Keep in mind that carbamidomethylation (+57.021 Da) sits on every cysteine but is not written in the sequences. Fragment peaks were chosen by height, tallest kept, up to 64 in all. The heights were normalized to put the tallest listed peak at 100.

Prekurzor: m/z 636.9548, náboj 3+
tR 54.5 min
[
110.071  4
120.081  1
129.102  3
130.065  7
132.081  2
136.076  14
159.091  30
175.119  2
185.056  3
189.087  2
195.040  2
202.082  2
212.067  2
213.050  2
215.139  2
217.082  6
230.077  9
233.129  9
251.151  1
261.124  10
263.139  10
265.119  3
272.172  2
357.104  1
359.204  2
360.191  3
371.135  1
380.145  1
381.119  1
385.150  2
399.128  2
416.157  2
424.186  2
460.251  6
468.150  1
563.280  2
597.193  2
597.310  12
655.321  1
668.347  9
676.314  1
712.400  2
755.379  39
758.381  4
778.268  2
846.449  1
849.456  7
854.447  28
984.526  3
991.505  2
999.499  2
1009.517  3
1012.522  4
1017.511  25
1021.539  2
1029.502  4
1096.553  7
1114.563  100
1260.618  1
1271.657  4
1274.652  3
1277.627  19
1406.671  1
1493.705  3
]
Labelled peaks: y1 = 175.119; y2 = 272.172; y3 = 359.204; y4 = 460.251; y5 = 597.310; y6 = 668.347; y7 = 755.379; y8 = 854.447; y9 = 1017.511; y10 = 1114.563; y11 = 1277.627; y12 = 1406.671; y13 = 1493.705; b2 = 230.077; b3 = 416.157; y9-H2O = 999.499; y10-H2O = 1096.553; b2-H2O = 212.067; b2-NH3 = 213.050; b3-NH3 = 399.128; b6-NH3 = 778.268; a2 = 202.082; int TS = 189.087; int SE = 217.082; int YP-CO = 233.129; int YP = 261.124; int YV = 263.139; int PYV = 360.191; int SEY = 380.145; int YPY = 424.186; int PYVSAH = 655.321; imm(H) = 110.071; imm(Y) = 136.076; imm(W) = 159.091
Candidate peptides:
  DNWSEYPYVSAHTSPR - confident, 99%
Mods: none; Calculated monoisotopic mass: 1907.8438 Da; Mass error: -0.7 ppm; Cleavages seen: 14 of 15; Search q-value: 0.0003; Neutral mass: 1907.843 Da; Stretches of unproven order: D1-N2

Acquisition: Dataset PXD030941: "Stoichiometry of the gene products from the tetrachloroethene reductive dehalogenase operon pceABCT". Peptides were produced with trypsin as the protease. What were the spectra measured on? Orbitrap Exploris 480.